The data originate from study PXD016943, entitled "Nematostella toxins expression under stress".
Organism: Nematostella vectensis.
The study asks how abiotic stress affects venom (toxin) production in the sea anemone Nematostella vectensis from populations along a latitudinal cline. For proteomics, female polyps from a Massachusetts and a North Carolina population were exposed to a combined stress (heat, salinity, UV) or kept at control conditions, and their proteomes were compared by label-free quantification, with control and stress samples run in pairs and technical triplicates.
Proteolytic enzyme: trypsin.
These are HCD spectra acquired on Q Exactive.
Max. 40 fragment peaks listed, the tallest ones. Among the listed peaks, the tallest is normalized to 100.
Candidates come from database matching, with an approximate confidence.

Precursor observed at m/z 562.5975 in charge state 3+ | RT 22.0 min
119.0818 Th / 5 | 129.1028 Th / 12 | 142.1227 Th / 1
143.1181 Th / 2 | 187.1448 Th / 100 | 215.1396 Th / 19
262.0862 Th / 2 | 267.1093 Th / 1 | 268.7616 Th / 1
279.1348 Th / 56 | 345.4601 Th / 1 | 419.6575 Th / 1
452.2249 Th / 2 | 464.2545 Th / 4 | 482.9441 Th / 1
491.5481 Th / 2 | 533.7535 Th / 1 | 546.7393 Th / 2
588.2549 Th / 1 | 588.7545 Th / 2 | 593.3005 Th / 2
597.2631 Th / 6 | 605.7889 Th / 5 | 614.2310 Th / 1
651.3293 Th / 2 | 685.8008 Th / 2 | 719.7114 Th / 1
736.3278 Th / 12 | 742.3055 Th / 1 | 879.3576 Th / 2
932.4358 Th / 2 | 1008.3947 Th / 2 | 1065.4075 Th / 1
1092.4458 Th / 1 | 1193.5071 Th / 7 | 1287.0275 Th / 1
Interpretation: TLTC[+57.0215]GSHAQHEGKPY, high
Formula: C71H108N22O24S; Calculated mass: 1684.7628 Da; Error: +4.7 ppm; From protein: LIM zinc-binding domain-containing protein (NEMVEDRAFT_v1g132315, A7SUJ8); Termini: one end was not made by the enzyme
Fragment annotation:
279.1348	y2
464.2545	y4
593.3005	y5
533.7535	y9++
605.7889	y11++
685.8008	y12++
736.3278	y13++
215.1396	b2
597.2631	y11-NH3++
187.1448	a2
262.0862	int(TC[+57.0215])
267.1093	int(HE)
452.2249	int(HEGK)